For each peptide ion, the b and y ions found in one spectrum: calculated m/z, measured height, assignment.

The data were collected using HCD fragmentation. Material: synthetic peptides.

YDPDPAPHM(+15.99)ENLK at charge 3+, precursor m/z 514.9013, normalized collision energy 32
147.113 95 y1
260.197 24 y2
279.098 287 b2
374.240 16 y3
394.192 71 y6²⁺
442.718 648 y7²⁺
478.237 103 y8²⁺
503.282 24 y4
526.763 999 y9²⁺
584.277 90 y10²⁺
632.803 176 y11²⁺
650.318 59 y5
690.317 17 y12²⁺
787.377 45 y6
884.429 313 y7
955.467 35 y8
1052.519 99 y9
1167.546 14 y10

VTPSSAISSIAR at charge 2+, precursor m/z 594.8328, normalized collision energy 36
175.119 120 y1
201.123 213 b2
246.156 39 y2
323.698 9 y6²⁺
359.240 33 y3
446.272 144 y4
494.775 350 y10²⁺
533.304 698 y5
543.277 26 b6
545.299 28 y11²⁺
646.388 481 y6
656.361 8 b7
717.425 350 y7
804.457 860 y8
891.489 999 y9
988.542 949 y10
1089.590 10 y11

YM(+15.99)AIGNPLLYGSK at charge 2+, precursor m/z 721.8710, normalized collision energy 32
147.113 285 y1
234.145 77 y2
291.166 284 y3
311.106 886 b2
382.143 879 b3
454.230 513 y4
495.227 39 b4
567.314 299 y5
680.398 52 y6
777.451 725 y7
891.493 146 y8
948.515 999 y9
1061.599 371 y10
1132.636 893 y11

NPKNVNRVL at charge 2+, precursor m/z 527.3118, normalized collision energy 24
212.103 51 b2
231.170 15 y2
340.198 99 b3
387.271 15 y3
412.230 76 b7²⁺
421.764 999 y7²⁺
454.241 42 b4
461.764 263 b8²⁺
470.290 392 y8²⁺
501.314 65 y4
553.309 29 b5
600.383 96 y5
667.352 16 b6
714.426 392 y6
842.521 98 y7

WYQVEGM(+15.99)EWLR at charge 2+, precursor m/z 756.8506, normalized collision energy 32
175.119 467 y1
288.203 299 y2
350.150 719 b2
375.684 9 y5²⁺
404.195 14 y6²⁺
468.716 10 y7²⁺
474.282 371 y3
478.208 613 b3
518.250 8 y8²⁺
577.277 56 b4
603.325 237 y4
706.320 19 b5
750.360 96 y5
807.382 796 y6
936.424 999 y7
1035.493 889 y8
1163.551 661 y9
1326.615 238 y10

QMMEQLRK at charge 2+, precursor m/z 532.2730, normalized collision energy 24
147.113 407 y1
260.106 406 b2
402.723 101 y6²⁺
459.220 390 b7²⁺
468.244 105 y7²⁺
544.357 276 y4
673.399 384 y5
804.440 999 y6
935.480 133 y7